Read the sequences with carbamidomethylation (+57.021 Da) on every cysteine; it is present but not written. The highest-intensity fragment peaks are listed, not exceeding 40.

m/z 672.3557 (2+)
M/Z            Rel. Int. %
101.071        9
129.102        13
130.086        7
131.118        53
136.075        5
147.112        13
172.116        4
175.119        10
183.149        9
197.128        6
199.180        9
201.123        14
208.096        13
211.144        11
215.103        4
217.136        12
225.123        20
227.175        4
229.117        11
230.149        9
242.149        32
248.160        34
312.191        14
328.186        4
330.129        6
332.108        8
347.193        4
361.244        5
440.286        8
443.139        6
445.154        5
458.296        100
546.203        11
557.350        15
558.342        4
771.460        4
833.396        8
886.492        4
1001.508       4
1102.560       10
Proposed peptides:
#1 LQTDDVDVPLTK (almost certain, 99%)
PTMs: none | Calculated mass: 1342.6980 Da | Matched intensity: 65% | Bonds covered: 8 of 11 | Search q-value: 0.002
Fragment assignments: 147.112: y1 +K, 248.160: y2 +T, 361.244: y3 +L, 458.296: y4 +P, 771.460: y7 +VDV, 886.492: y8 +D, 1001.508: y9 +D, 1102.560: y10 +T, 242.149: b2 +LQ, 129.102: y1-H2O, 130.086: y1-NH3, 230.149: y2-H2O, 440.286: y4-H2O, 328.186: y6-NH3++, 225.123: b2-NH3, 183.149: int(PL-CO), 197.128: int(VP), 211.144: int(PL), 215.103: int(DV), 312.191: int(PLT), 330.129: int(DDV), 332.108: int(TDD), 445.154: int(DDVD), 101.071: immonium Q

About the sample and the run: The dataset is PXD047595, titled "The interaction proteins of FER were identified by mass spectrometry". The sample was obtained from Arabidopsis thaliana. Bead-bound IP proteins denatured in GdmCl, filter-aided (10 kDa) trypsin digestion, C18 StageTip desalting; nano-LC C18 90 min gradient on Q Exactive Plus, top-20 DDA HCD. Sample conditions: genotype: FER-GFP transgenic; treatment: FER-GFP pull-down. Digested with trypsin. Recorded with HCD fragmentation (instrument: Q Exactive Plus).